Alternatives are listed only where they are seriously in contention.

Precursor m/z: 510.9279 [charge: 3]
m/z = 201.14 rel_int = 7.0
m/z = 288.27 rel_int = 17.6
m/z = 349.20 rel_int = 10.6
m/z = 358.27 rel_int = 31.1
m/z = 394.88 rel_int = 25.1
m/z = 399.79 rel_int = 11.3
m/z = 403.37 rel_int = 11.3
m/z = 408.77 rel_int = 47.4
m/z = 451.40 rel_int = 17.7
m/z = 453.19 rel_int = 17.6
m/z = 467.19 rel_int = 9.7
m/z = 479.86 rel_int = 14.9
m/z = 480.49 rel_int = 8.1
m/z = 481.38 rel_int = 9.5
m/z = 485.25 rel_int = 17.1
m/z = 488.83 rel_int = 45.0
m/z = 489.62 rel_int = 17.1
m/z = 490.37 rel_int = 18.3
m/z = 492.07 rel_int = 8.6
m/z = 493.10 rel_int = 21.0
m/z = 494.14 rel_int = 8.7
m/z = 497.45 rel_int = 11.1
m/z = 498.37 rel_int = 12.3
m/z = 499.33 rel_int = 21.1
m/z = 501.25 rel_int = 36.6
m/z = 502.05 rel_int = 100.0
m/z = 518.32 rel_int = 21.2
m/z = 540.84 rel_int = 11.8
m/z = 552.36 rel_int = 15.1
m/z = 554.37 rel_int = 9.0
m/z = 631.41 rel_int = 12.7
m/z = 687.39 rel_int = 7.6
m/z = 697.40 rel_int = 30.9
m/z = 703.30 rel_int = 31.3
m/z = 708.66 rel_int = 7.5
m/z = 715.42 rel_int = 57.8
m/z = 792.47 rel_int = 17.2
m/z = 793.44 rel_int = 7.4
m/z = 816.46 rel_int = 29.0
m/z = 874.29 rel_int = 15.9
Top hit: SRGTDWIYTYLR
Conf.: 99%
Elemental formula: C70H103N19O20 | Monoisotopic mass: 1529.7627 Da | Error: -0.5 ppm | Explained intensity: 40% | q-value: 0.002 | Stretches of unproven order: S1-W6, L11-R12
Matched peaks: {"y2": 288.27, "y5²⁺": 358.27, "b7-H2O²⁺": 399.79, "b7²⁺": 408.77, "y3": 451.40, "b8-H2O²⁺": 481.38, "b8²⁺": 490.37, "b9²⁺": 540.84, "y4": 552.36, "y5-H2O": 697.40, "b6": 703.30, "y5": 715.42, "b7": 816.46}

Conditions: Species listed for the study: Bathymodiolus thermophilus and Bathymodiolus azoricus. Sample conditions: material: gill tissue. Digestion enzyme: trypsin. Fragments were measured at unit resolution, so match them within 0.5 m/z.